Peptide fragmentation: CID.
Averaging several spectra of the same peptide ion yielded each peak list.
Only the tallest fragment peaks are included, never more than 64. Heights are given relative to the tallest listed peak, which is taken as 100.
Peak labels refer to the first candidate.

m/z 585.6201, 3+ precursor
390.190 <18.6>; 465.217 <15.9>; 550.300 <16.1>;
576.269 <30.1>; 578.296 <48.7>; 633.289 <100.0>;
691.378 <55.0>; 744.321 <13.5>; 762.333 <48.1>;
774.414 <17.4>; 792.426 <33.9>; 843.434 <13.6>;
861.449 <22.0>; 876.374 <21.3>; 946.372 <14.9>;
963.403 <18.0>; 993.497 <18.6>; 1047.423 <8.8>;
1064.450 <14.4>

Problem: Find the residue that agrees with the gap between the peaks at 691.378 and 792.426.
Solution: Peak-to-peak difference 101.048; matches threonine (T), residue mass 101.048.

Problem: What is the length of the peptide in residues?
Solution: Length: 16 residues.

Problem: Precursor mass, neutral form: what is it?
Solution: The calculation (m/z − 1.00728) × 3 returns 1753.838 Da.

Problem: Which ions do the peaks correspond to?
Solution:
- 390.190: y(3)+
- 465.217: b(5)+
- 550.300: a(6)+
- 576.269: y(4)+
- 578.296: b(6)+
- 633.289: y(5)+
- 691.378: b(7)+
- 744.321: y(6)-H2O+
- 762.333: y(6)+
- 774.414: b(8)-H2O+
- 792.426: b(8)+
- 861.449: b(9)-H2O+
- 876.374: y(7)+
- 946.372: y(8)-NH3+
- 963.403: y(8)+
- 993.497: b(10)+
- 1047.423: y(9)-NH3+
- 1064.450: y(9)+

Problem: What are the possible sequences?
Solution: GGNVHIITSNEGWDQK [near certain, 99%]

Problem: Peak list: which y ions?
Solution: y3, y4, y5, y6, y7, y8 and y9.